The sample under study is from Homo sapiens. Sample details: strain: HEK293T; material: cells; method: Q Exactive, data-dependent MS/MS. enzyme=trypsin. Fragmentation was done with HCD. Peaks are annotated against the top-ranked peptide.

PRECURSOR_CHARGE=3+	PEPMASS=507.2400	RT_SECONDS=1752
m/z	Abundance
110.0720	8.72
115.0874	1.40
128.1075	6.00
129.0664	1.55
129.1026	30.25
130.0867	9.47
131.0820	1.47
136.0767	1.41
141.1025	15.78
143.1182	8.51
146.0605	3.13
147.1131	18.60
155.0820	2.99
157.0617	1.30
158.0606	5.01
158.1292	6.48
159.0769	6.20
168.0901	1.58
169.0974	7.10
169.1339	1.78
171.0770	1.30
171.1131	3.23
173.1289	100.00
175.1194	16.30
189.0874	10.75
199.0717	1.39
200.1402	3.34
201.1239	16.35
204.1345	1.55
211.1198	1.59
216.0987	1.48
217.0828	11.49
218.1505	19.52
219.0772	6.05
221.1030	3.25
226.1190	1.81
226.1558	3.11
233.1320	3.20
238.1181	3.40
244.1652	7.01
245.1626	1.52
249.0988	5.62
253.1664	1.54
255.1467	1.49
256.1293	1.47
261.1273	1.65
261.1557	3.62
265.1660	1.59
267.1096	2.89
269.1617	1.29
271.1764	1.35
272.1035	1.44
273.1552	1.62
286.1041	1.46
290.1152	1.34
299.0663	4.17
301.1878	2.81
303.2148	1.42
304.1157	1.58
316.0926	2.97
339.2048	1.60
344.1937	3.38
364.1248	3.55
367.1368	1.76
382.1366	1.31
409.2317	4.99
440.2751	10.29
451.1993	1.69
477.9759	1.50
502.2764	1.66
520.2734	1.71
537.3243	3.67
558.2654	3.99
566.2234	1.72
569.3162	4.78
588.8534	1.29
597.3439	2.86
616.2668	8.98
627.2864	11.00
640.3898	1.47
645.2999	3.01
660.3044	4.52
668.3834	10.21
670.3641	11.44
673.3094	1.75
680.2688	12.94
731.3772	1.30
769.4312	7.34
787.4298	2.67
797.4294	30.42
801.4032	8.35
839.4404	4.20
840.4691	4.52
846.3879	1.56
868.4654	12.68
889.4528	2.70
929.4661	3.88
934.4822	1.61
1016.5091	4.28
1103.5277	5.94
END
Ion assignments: 110.0720 = H immonium; 129.1026 = y1-H2O; 130.0867 = y1-NH3; 147.1131 = y1; 173.1289 = a2; 201.1239 = b2; 286.1041 = internal SES-H2O; 303.2148 = y2; 304.1157 = internal SES; 440.2751 = y3; 569.3162 = y4; 660.3044 = y11(2+); 670.3641 = y5; 801.4032 = y6; 929.4661 = y7; 1103.5277 = y9
Leading candidate: TVSESSQMTEHRK (confidence 0.90)
Calculated mass: 1518.7097 Da | Bond coverage: 9 of 12 | Source protein: Rho GTPase-activating protein 11A (ARHGAP11A, Q6P4F7) | Residues the ladder does not order: T1-V2, S3-E4